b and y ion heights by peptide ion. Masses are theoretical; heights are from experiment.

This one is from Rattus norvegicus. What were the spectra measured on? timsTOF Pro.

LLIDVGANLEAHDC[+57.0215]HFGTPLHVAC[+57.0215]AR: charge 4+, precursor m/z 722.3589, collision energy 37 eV
227.175 46 b2
357.179 85 y6^2+
406.187 25 y3
576.292 43 y5
614.816 52 y11^2+
713.351 53 y6
820.875 77 y14^2+
923.488 43 y8
989.444 100 y17^2+
1045.986 44 y18^2+
1081.557 21 y10
1167.037 44 y21^2+
1228.625 10 y11

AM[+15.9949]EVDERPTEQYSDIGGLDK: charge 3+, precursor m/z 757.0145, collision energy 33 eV
348.122 74 b3
489.267 53 y5
548.269 69 y10^2+
651.785 53 b11^2+
717.378 22 y7
733.317 100 b12^2+
804.410 64 y8
911.926 97 y16^2+
961.461 58 y17^2+
967.473 35 y9
1025.982 90 y18^2+
1095.532 9 y10

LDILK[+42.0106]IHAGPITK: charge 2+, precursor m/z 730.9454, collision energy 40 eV
229.118 39 b2
248.160 46 y2
342.202 100 b3
361.245 18 y3
455.286 29 b4
458.297 66 y4
515.319 81 y5
586.356 32 y6
625.392 57 b5
723.415 77 y7
738.476 13 b6
836.499 76 y8
875.535 41 b7
946.572 22 b8
1003.594 29 b9
1006.604 56 y9
1100.646 32 b10
1119.688 45 y10
1213.730 29 b11
1232.772 34 y11
1314.778 37 b12
1347.799 26 y12

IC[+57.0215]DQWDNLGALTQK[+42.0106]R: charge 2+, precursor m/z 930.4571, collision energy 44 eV
274.122 32 b2
345.224 19 y2
389.149 35 b3
473.283 52 y3
517.208 27 b4
574.331 41 y4
687.415 45 y5
703.287 24 b5
758.452 28 y6
815.473 100 y7
818.314 18 b6
928.557 46 y8
932.357 14 b7
1042.600 31 y9
1045.441 11 b8
1102.462 11 b9
1157.627 8 y10
1286.583 3 b11
1343.707 28 y11
1471.765 5 y12
1586.792 5 y13

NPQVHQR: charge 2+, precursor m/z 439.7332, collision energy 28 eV
303.178 18 y2
440.236 69 y3
539.305 100 y4
576.289 29 b5
667.363 46 y5
764.416 15 y6

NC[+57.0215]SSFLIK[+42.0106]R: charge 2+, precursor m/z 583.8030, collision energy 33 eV
275.081 20 b2
345.224 29 y2
362.113 17 b3
449.145 12 b4
458.309 50 y3
571.393 43 y4
596.213 19 b5
709.297 26 b6
718.461 61 y5
805.493 39 y6
892.525 100 y7
992.487 22 b8
1052.556 13 y8

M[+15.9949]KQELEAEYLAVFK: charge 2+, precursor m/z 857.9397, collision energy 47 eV
393.250 79 y3
404.196 63 b3
646.323 53 b5
775.365 100 b6
846.403 28 b7
940.514 62 y8
975.445 71 b8
1069.556 53 y9
1311.683 19 y11
1322.630 81 b11
1421.698 57 b12
1439.742 27 y12

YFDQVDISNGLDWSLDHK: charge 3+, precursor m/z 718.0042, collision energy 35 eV
284.172 48 y2
311.139 87 b2
426.166 50 b3
450.714 47 y7^2+
512.283 88 y4
535.767 100 y9^2+
554.225 43 b4
592.788 80 y10^2+
599.315 59 y5
636.304 34 y11^2+
653.293 70 b5
750.360 90 y13^2+
768.320 41 b6
785.394 62 y6
799.894 54 y14^2+
863.923 32 y15^2+
900.421 61 y7
921.437 59 y16^2+
994.971 61 y17^2+
1070.526 42 y9
1271.601 41 y11
1384.686 51 y12

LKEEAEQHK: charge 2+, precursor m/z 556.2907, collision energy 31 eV
412.230 85 y3
571.309 64 b5
612.310 44 y5
741.353 21 y6
828.410 41 b7
870.395 100 y7
965.469 22 b8

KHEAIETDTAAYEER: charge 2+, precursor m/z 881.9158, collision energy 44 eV
266.161 44 b2
304.162 52 y2
466.241 82 b4
579.325 31 b5
596.267 24 y4
667.305 76 y5
708.367 61 b6
738.342 48 y6
839.389 60 y7
954.416 100 y8
1055.464 34 y9
1184.507 29 y10
1330.627 7 b12
1368.628 30 y12
1459.670 34 b13

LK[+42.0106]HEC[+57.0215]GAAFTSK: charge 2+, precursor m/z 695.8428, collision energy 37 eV
284.197 60 b2
335.193 53 y3
421.256 64 b3
482.261 100 y4
553.298 51 y5
624.335 27 y6
681.357 6 y7
767.350 36 b6
838.388 23 b7
841.387 28 y8
909.425 40 b8
970.430 32 y9
1107.489 20 y10
1157.541 28 b10